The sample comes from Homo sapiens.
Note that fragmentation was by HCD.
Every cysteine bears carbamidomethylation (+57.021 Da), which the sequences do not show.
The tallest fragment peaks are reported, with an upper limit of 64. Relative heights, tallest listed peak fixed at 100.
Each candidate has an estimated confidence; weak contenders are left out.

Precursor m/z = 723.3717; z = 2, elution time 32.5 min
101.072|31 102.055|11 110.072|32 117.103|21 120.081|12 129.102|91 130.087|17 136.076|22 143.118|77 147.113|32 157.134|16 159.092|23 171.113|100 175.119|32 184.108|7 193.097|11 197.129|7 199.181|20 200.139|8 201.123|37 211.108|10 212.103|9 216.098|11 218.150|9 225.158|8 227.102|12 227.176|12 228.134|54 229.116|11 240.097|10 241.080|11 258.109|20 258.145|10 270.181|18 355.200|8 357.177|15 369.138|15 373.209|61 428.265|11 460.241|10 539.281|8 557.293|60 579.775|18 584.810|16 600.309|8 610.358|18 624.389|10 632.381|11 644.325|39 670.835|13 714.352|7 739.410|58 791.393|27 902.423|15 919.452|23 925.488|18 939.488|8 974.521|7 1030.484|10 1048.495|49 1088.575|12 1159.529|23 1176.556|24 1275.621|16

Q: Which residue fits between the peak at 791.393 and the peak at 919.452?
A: Gap of 128.059 observed, consistent with residue mass 128.059 for glutamine (Q).

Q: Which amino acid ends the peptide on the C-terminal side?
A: Lysine, written K.

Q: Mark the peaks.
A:
* 101.072 = Imm-Q
* 102.055 = Imm-E
* 120.081 = Imm-F
* 129.102 = y1-H2O
* 130.087 = y1-NH3
* 143.118 = a2
* 147.113 = y1
* 171.113 = b2
* 200.139 = VQ-CO internal
* 227.102 = PE internal
* 228.134 = VQ internal
* 240.097 = QE-H2O internal
* 258.109 = QE internal
* 258.145 = y2-H2O
* 270.181 = b3
* 355.200 = y3-H2O
* 357.177 = VQE internal
* 373.209 = y3
* 460.241 = y4
* 539.281 = y5-H2O
* 557.293 = y5
* 579.775 = y10-H2O++
* 644.325 = y6
* 791.393 = y7
* 902.423 = y8-NH3
* 919.452 = y8
* 1030.484 = y9-H2O
* 1048.495 = y9
* 1159.529 = y10-NH3
* 1176.556 = y10
* 1275.621 = y11

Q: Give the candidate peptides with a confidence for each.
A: AVVQEQFSPSPEK
Est. probability: 90%

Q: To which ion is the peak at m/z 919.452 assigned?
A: The ion at m/z 919.452 is y8, corresponding to the last 8 residues (QFSPSPEK), charge 1+.

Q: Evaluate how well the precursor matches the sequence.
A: Theoretical m/z 723.3672; mass error +6.2 ppm.

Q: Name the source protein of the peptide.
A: Citramalyl-CoA lyase, mitochondrial (CLYBL, Q8N0X4), residues 278 to 290.